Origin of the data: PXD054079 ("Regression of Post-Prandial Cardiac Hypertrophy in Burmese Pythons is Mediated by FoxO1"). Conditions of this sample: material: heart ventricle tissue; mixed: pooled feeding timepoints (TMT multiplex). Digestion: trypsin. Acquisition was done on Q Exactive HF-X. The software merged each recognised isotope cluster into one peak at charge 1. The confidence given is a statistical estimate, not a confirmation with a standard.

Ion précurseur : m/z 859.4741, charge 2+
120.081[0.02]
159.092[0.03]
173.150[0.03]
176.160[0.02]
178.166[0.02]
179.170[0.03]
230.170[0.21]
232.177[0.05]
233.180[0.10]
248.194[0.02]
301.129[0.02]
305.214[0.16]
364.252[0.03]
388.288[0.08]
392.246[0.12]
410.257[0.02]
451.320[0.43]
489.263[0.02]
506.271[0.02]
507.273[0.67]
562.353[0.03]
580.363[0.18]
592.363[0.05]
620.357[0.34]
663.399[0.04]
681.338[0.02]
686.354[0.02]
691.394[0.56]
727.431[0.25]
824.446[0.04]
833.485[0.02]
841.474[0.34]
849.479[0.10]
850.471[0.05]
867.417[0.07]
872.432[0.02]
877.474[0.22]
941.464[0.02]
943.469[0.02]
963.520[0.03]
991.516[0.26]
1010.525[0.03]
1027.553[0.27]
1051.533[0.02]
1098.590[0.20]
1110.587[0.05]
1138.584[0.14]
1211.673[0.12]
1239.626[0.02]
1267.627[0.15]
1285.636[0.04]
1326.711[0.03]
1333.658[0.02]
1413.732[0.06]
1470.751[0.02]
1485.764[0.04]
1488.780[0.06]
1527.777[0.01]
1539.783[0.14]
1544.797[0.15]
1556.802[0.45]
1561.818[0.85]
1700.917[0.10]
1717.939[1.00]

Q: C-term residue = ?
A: K, that is, lysine.

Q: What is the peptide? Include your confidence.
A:
#1 (tmtpro)-SDIAWNFEK(tmtpro), 99%

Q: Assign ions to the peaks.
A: 1717.939 precursor, 507.273 b2, 691.394 b4, 451.320 y1, 841.474 y4, 620.357 b3, 1027.553 y5, 991.516 b6, 727.431 y3, 877.474 b5, 1098.590 y6, 580.363 y2, 305.214 whole tag, 1267.627 b8, 1138.584 b7, 1211.673 y7, 392.246 b1, 849.479 a5, 592.363 a3, 1110.587 a7, 850.471 precursor-18^2+, 824.446 y4-17, 663.399 a4, 364.252 a1, 159.092 immonium W, 562.353 y2-18, 1010.525 y5-17, 1326.711 y8, 963.520 a6, 1239.626 a8, 489.263 b2-18, 120.081 immonium F, 301.129 internal WN